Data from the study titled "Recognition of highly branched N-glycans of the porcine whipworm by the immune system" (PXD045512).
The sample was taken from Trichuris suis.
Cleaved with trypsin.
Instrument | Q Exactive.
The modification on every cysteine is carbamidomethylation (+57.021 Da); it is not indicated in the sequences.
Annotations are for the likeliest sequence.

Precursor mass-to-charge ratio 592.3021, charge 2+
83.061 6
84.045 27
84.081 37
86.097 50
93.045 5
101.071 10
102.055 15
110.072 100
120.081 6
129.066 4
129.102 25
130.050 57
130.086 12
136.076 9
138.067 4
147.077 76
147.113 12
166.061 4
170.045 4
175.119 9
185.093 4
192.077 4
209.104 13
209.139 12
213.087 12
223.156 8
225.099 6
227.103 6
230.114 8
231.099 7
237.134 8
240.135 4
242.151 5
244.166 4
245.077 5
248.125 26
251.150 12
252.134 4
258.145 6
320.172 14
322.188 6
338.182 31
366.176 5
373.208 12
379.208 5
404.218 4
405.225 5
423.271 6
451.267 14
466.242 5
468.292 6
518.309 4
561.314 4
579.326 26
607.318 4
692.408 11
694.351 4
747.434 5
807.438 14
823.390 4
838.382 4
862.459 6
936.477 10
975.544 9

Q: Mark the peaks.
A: {"y1 +Q": 147.08, "y2 +T": 248.13, "b3 +ISH": 338.18, "b4 +L": 451.27, "b5 +Q": 579.33, "b6 +L": 692.41, "b7 +D": 807.44, "b7²⁺": 404.22, "b8 +E": 936.48, "y1-H2O": 129.07, "y1-NH3": 130.05, "y2-H2O": 230.11, "y2-NH3": 231.10, "b3-H2O": 320.17, "b5-H2O": 561.31, "a4": 423.27, "internal HL-CO": 223.16, "internal SH": 225.10, "internal LQ": 242.15, "internal DE": 245.08, "internal HL": 251.15, "internal HLQ": 379.21, "internal SHLQ": 466.24, "Imm-E-H2O": 84.05, "Imm-L/I": 86.10, "Imm-Q": 101.07, "Imm-E": 102.06, "Imm-H": 110.07}

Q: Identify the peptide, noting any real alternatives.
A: ISHLQLDETQ
Confidence in the match: firm, 99%

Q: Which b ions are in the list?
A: b3, b4, b5, b6, b7 and b8.

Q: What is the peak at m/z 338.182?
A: The signal at m/z 338.182 is annotated b3: the first 3 residues (ISH), charge 1+.

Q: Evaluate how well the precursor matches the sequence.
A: Taking 592.3013 as the calculated m/z, the error equals +1.3 ppm.